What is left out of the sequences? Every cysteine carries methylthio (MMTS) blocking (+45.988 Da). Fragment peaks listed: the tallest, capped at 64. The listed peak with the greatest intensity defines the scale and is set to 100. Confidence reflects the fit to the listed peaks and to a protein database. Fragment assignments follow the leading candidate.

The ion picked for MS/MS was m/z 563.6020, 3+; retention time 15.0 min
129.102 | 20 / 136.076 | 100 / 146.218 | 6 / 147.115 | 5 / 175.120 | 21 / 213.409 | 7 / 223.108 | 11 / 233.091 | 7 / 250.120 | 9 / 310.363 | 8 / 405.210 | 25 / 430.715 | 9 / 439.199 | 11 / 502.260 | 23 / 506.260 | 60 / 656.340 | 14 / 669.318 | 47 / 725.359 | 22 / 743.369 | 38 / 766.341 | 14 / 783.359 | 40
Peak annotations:
  175.120 y1+
  405.210 y3+
  506.260 y4+
  669.318 y5+
  783.359 y6+
  502.260 b6+
  656.340 b8+
  743.369 b9+
  766.341 y6-NH3+
  725.359 b9-H2O+
  136.076 Y immonium
Call: KATGSGPGSYNYTTER
Reliability: 0.99
Next best: n/a
Modifications: none; Elemental formula: C71H109N21O27; Monoisotopic mass: 1687.7802 Da; Precursor mass error: +2.4 ppm; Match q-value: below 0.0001; Organism: Diaphorina citri; Order taken from the database: K1-G6, P7-G8, T14-E15

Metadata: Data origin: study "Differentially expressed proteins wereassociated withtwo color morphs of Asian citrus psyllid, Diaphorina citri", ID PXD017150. The sample is from Diaphorina citri. Enzyme used for proteolysis: trypsin. The mass spectrometer used for acquisition was Q Exactive.